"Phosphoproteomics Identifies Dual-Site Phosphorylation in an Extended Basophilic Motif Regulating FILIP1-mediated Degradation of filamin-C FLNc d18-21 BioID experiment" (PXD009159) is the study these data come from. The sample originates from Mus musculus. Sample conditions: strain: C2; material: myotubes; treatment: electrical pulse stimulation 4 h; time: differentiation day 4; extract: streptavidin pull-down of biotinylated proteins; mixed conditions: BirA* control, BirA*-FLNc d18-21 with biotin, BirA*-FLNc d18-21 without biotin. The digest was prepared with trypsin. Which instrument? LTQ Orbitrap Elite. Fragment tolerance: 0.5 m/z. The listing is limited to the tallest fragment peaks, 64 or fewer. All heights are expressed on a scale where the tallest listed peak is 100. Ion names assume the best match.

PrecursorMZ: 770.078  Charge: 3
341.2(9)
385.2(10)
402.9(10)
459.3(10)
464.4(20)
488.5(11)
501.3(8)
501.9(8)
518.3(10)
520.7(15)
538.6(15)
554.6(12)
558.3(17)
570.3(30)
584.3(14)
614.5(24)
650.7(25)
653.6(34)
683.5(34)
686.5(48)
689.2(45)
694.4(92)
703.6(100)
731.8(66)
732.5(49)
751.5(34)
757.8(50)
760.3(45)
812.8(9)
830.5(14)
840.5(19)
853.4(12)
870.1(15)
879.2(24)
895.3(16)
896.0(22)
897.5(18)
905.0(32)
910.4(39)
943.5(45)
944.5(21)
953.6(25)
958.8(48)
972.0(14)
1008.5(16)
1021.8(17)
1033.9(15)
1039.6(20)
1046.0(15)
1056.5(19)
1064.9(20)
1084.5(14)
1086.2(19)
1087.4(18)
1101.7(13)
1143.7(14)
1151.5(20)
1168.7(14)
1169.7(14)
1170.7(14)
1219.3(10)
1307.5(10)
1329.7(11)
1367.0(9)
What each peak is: 1169.7 y10 | 683.5 y12++ +PV | 910.4 y16++ | 731.8 y19+++ +AHR[Label:13C(6)15N(4)] | 830.5 b7 | 943.5 b8 +L | 520.7 b9++ +P | 570.3 b10++ +V | 905.0 b16++ | 896.0 b16-H2O++ | 953.6 y8 or b17++ | 944.5 b8 isotope
Peptide call: DAHR[Label:13C(6)15N(4)]PGWLPVSESVTR[Label:13C(6)15N(4)]PTFK[Label:13C(6)15N(2)] (medium, 80%)